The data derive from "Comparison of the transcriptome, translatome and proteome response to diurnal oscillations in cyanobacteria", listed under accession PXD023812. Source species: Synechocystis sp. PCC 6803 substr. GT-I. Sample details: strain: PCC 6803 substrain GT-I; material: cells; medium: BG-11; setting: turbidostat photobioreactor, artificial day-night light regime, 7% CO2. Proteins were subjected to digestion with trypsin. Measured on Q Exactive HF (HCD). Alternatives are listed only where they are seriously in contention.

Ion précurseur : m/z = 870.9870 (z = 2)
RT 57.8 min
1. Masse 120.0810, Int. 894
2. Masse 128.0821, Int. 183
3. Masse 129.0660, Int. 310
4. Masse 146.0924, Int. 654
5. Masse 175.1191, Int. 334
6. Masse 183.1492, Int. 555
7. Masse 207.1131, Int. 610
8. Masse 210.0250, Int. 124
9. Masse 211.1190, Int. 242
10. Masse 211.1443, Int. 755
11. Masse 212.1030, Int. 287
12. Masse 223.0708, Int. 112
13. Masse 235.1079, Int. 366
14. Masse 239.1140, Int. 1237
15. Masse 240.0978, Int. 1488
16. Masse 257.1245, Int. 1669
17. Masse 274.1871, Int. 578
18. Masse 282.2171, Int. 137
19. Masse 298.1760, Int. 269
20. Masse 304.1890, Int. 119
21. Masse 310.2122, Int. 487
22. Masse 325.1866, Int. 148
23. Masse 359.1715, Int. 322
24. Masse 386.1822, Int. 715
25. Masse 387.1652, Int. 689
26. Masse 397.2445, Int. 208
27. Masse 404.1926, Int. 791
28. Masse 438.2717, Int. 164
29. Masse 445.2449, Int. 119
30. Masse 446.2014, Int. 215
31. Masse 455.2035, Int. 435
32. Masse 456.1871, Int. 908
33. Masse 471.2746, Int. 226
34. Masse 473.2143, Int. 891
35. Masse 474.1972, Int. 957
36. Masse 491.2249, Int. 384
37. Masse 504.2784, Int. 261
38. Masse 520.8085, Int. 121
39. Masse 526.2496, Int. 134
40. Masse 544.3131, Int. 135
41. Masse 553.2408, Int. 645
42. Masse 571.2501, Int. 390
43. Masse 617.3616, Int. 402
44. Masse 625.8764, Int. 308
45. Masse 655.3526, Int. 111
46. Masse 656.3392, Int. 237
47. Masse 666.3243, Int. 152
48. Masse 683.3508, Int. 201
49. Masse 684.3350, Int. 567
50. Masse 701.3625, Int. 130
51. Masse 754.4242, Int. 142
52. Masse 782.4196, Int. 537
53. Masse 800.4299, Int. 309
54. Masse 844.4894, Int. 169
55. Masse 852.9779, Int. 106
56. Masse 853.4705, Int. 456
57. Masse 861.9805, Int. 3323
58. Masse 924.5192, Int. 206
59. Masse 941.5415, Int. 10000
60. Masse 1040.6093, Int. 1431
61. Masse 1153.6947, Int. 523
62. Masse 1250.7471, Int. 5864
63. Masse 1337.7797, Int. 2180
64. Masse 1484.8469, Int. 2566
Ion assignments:
m/z 175.1191: y1+
m/z 274.1871: y2+
m/z 504.2784: y4+
m/z 617.3616: y5+
m/z 844.4894: y7+
m/z 941.5415: y8+
m/z 471.2746: y8++
m/z 1040.6093: y9+
m/z 520.8085: y9++
m/z 1153.6947: y10+
m/z 1250.7471: y11+
m/z 625.8764: y11++
m/z 1337.7797: y12+
m/z 1484.8469: y13+
m/z 257.1245: b2+
m/z 404.1926: b3+
m/z 491.2249: b4+
m/z 701.3625: b6+
m/z 800.4299: b7+
m/z 924.5192: y8-NH3+
m/z 239.1140: b2-H2O+
m/z 240.0978: b2-NH3+
m/z 386.1822: b3-H2O+
m/z 387.1652: b3-NH3+
m/z 473.2143: b4-H2O+
m/z 474.1972: b4-NH3+
m/z 571.2501: b5-NH3+
m/z 683.3508: b6-H2O+
m/z 684.3350: b6-NH3+
m/z 782.4196: b7-H2O+
m/z 861.9805: prec-H2O++
m/z 183.1492: PL-CO internal
m/z 207.1131: FS-CO internal
m/z 211.1443: PL internal
m/z 212.1030: PN internal
m/z 235.1079: FS internal
m/z 298.1760: SPL internal
m/z 310.2122: PLV internal
m/z 325.1866: PNI internal
m/z 397.2445: SPLV internal
m/z 438.2717: PNII internal
m/z 445.2449: FSPL internal
m/z 120.0810: imm F
Best candidate: QQFSPLVPNIITEVR
Posterior probability: 99%
PTMs: none; Backbone bonds with an ion: 11 of 14; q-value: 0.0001; Protein: Slr0670 protein (slr0670, P72937); Protein positions: 221-235; Organism: Synechocystis sp.; Neutral mass: 1739.959 Da